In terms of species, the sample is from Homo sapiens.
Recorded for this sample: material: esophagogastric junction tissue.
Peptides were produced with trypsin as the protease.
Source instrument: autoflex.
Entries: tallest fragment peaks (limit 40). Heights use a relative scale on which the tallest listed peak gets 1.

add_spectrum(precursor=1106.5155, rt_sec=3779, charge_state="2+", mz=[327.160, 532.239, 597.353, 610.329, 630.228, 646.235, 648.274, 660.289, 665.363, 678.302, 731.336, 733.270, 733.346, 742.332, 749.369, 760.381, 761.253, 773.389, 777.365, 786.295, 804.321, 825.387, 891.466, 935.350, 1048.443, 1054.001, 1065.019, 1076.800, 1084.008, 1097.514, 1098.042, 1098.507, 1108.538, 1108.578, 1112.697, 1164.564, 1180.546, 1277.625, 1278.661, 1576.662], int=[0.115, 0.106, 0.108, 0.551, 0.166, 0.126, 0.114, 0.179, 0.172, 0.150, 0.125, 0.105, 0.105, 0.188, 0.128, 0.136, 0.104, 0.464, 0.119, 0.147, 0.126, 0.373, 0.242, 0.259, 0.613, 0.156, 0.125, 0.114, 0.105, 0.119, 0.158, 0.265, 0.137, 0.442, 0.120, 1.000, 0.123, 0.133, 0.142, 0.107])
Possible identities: {"VGEC(cam)EASAMLPLEC(cam)QYLNK": "90%"}
Chemical formula: C93H150N24O32S3 | Error: +7.0 ppm | Matched intensity: 38% | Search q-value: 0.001 | From protein: Negative elongation factor A (NELFA, Q9H3P2) | Residues: 128-146 | Protein's organism: Homo sapiens | Measured neutral mass: 2211.016 Da
Fragment ions: 665.363 -> y5; 825.387 -> y6; 1164.564 -> y9; 1277.625 -> y10; 646.235 -> b6; 733.270 -> b7; 804.321 -> b8; 935.350 -> b9; 1048.443 -> b10; 786.295 -> b8-H2O; 1097.514 -> p-H2O 2+